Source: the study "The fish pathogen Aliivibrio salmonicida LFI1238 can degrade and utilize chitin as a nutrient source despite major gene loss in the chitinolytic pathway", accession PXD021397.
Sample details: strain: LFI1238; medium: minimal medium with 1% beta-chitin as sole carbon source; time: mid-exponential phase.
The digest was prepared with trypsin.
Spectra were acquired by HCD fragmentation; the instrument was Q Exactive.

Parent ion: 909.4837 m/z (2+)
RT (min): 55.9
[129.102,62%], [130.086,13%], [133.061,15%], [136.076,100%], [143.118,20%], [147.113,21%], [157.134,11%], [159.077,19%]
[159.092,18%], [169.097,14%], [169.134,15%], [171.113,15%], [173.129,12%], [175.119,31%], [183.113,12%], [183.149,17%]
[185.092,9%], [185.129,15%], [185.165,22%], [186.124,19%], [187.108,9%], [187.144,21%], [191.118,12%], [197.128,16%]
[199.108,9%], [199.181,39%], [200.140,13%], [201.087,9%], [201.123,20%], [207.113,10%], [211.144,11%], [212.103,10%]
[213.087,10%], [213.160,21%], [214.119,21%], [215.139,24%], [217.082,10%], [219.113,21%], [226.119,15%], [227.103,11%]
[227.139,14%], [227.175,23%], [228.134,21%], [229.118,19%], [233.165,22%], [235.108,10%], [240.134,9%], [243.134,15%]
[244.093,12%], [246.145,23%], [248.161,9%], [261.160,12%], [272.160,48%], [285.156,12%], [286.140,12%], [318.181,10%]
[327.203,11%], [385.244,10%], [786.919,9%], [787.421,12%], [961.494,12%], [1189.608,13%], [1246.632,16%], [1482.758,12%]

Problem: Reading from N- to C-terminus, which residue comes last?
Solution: The residue is asparagine (N).

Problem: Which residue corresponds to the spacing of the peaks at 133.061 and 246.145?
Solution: For a gap of 113.084, the match is leucine or isoleucine (L/I), with residue mass 113.084.

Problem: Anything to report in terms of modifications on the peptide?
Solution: None to report.

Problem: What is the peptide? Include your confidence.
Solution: SALLEDKGFLDGLNVIN
How sure: 0.99

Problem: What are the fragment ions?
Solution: y1 at 133.061, b2 at 159.077, y2-18 at 228.134, y2-17 at 229.118, y2 at 246.145, b3 at 272.160, y3-18 at 327.203, b4 at 385.244, b15^2 at 786.919, b15^2 isotope at 787.421, b9 at 961.494, b11 at 1189.608, b12 at 1246.632